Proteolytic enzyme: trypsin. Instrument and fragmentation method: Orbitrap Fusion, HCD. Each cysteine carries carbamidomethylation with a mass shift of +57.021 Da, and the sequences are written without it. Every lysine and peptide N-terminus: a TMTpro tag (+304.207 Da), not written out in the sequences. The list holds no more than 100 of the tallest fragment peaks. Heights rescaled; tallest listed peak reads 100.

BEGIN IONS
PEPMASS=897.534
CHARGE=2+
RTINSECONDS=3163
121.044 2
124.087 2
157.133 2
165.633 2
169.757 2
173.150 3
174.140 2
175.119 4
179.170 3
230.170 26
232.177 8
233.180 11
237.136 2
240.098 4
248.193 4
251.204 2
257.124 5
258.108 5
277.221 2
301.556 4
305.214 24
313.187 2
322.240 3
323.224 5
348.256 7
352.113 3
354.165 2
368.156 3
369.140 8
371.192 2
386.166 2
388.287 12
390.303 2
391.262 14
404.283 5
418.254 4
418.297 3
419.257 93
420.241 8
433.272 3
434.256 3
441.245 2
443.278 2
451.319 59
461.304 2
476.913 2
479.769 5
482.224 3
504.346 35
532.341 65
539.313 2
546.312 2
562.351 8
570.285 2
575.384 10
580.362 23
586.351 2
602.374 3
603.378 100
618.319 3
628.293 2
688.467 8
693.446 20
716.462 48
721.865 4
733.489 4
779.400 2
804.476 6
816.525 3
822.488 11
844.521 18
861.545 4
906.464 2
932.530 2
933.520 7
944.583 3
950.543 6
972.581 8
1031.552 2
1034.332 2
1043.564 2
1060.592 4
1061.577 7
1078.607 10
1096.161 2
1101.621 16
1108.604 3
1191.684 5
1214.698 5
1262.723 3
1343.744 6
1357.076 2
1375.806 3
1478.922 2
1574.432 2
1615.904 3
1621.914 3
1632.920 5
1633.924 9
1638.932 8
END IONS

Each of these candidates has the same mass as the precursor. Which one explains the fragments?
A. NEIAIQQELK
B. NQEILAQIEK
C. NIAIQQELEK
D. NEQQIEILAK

C
b and y ions matched to peaks: 6 for A, 8 for B, 18 for C and 4 for D.

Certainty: 99%
Assigned peaks:
y1: 451.32
y2: 580.36
y3: 693.45
y4: 822.49
y5: 950.54
y6: 1078.61
y7: 1191.68
y8: 1262.72
y9: 1375.81
b1: 419.26
b2: 532.34
b3: 603.38
b4: 716.46
b5: 844.52
b6: 972.58
b7: 1101.62
b8: 1214.70
b9: 1343.74
y2-18: 562.35
y4-18: 804.48
y5-18: 932.53
y5-17: 933.52
y6-18: 1060.59
y6-17: 1061.58
b3-17: 586.35
a1: 391.26
a2: 504.35
a3: 575.38
a4: 688.47
a5: 816.53
a6: 944.58
internal-QE-18: 240.10
internal-QQ: 257.12
internal-QE: 258.11
internal-AIQ: 313.19
internal-QQE-18: 368.16
internal-QEL: 371.19
internal-QQE: 386.17
internal-AIQQ: 441.25
tag ion: 305.21